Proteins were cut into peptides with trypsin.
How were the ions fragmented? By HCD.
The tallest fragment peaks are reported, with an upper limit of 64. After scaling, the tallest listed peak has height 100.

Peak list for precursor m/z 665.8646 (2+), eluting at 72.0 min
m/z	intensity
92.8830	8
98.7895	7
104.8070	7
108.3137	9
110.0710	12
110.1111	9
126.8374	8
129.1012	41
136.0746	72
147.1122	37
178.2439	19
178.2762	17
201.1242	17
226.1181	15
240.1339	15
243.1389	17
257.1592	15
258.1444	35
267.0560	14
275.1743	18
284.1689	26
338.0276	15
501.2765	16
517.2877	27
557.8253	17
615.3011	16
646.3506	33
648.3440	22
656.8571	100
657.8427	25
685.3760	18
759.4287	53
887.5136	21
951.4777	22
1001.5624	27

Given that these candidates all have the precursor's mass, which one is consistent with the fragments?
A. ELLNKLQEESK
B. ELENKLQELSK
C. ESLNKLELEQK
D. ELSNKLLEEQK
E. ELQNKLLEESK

Option C. Matches among the b and y ions: 1 for A, 1 for B, 10 for C, 8 for D and 1 for E.

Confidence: near certain
Identified fragments: parent-H2O 2+ = 656.86; y6 = 759.43; y1-H2O = 129.10; y1 = 147.11; y2-NH3 = 258.14; y5 = 646.35; y8 = 1001.56; y4 = 517.29; y7 = 887.51; y2 = 275.17; b6 = 685.38; internal-SL = 201.12; y9 2+ = 557.83; y8 2+ = 501.28; y2-H2O = 257.16